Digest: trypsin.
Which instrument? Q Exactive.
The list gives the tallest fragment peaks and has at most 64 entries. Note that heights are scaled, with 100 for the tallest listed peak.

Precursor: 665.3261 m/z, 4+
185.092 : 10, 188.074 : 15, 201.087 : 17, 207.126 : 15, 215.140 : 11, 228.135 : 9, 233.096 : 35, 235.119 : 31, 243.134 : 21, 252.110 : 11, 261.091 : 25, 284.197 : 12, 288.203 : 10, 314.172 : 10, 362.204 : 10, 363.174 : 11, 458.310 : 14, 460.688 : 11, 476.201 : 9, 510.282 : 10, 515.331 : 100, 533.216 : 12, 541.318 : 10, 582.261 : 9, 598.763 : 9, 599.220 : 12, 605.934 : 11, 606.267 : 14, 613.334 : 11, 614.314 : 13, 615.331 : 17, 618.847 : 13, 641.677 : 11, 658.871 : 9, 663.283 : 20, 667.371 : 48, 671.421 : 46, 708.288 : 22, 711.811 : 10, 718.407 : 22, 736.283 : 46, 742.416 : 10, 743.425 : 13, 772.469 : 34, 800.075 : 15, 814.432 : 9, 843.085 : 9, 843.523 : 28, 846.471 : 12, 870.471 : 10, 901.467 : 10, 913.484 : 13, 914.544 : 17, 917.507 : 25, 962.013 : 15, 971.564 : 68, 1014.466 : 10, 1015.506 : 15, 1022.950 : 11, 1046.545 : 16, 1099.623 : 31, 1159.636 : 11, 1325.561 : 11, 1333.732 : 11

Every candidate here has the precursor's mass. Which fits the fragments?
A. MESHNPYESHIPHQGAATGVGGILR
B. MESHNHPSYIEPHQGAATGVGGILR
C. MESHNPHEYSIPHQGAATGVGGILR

B - MESHNHPSYIEPHQGAATGVGGILR. How many b and y ions does each candidate match? 21 for A, 27 for B and 22 for C.

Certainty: 99%
Fragment ions: {"515.33": "y(5)", "971.56": "y(11)", "667.37": "y(14)^2", "671.42": "y(7)", "736.28": "b(6)", "233.10": "a(2)", "772.47": "y(8)", "235.12": "internal HP", "1099.62": "y(12)", "261.09": "b(2)", "708.29": "a(6)", "243.13": "internal IE", "663.28": "b(11)^2", "914.54": "y(10)", "207.13": "internal HP-CO", "800.08": "y(23)^3", "962.01": "y(19)^2", "606.27": "b(16)^3 M+1", "458.31": "y(4)", "618.85": "y(13)^2", "913.48": "y(18)^2", "599.22": "b(5)", "533.22": "b(9)-H2O^2", "284.20": "internal GIL", "215.14": "internal IE-CO", "605.93": "b(16)^3", "1022.95": "b(19)^2", "460.69": "b(8)^2", "1333.73": "y(14)", "641.68": "y(19)^3", "1325.56": "b(11)", "252.11": "internal HN", "185.09": "internal PS", "288.20": "y(2)", "711.81": "b(12)^2", "598.76": "b(10)^2", "843.09": "y(24)^3", "582.26": "b(15)^3", "476.20": "internal SHNH", "228.14": "internal GGI"}